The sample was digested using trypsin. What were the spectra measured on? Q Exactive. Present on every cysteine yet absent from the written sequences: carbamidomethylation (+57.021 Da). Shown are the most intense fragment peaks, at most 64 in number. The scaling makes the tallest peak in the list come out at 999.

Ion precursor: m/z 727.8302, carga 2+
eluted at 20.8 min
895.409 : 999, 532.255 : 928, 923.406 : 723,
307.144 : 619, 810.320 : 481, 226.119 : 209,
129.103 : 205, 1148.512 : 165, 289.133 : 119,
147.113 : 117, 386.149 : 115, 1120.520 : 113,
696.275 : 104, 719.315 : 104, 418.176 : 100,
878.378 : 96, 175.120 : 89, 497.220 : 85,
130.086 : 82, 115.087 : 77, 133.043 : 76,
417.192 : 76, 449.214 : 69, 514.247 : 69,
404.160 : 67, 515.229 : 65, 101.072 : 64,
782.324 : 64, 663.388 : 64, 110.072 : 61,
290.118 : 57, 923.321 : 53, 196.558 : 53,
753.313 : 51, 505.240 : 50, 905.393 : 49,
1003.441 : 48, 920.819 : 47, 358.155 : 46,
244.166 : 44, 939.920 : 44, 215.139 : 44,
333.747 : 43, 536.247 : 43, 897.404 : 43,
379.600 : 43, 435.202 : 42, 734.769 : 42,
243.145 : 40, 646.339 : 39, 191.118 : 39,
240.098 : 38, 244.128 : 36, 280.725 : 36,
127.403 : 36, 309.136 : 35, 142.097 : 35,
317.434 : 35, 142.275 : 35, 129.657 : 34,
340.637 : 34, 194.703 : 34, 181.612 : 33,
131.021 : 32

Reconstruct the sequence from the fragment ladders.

Precursor m/z 727.8302, charge 2+, neutral mass 1453.646 Da.

y ions, from the C-terminus, starting at water plus a proton (19.018):
y1 147.113: +128.095 = K
y2 307.144: +160.031 = C(+57.02)
y3 435.202: +128.058 = Q
y4 532.255: +97.053 = P
Final y -> MH+: 922.40 = a gap, left open

b series, N-terminal end first, starting from the mass of a proton (1.007):
b ion 449.214: +448.207 = a gap, left open
b ion 536.247: +87.033 = S
b ion 696.275: +160.028 = C(+57.02)
b ion 810.320: +114.045 = N
b ion 923.406: +113.086 = L/I
b ion 1148.512: +225.106 = a gap that may be P + Q (this step gives no order)
Step from the final b ion to the whole peptide (MH+ - H2O): 288.13 = a gap that may be C(+57.02) + K (this step gives no order)

What the steps support is [448.207 Da]SCNLPQCK; they leave the rest open. Mass does not tell L from I, so L stands for either.

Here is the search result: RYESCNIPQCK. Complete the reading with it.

448.207 = RYE (calculated 448.207)
Peptide mass: 1453.644 Da (calculated).

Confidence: 99%
Identified fragments: y(1)+ (147.113), y(2)+ (307.144), y(3)+ (435.202), y(4)+ (532.255), b(3)+ (449.214), b(4)+ (536.247), b(5)+ (696.275), b(6)+ (810.320), b(7)+ (923.406), b(9)+ (1148.512), y(1)-H2O+ (129.103), y(1)-NH3+ (130.086), y(2)-H2O+ (289.133), y(2)-NH3+ (290.118), y(3)-H2O+ (417.192), y(3)-NH3+ (418.176), y(4)-H2O+ (514.247), y(4)-NH3+ (515.229), b(7)-H2O+ (905.393), a(6)+ (782.324), a(7)+ (895.409), a(9)+ (1120.520), p-NH3++ (719.315), PQ internal (226.119), PQC internal (386.149), imm Q (101.072), imm C(cam) (133.043)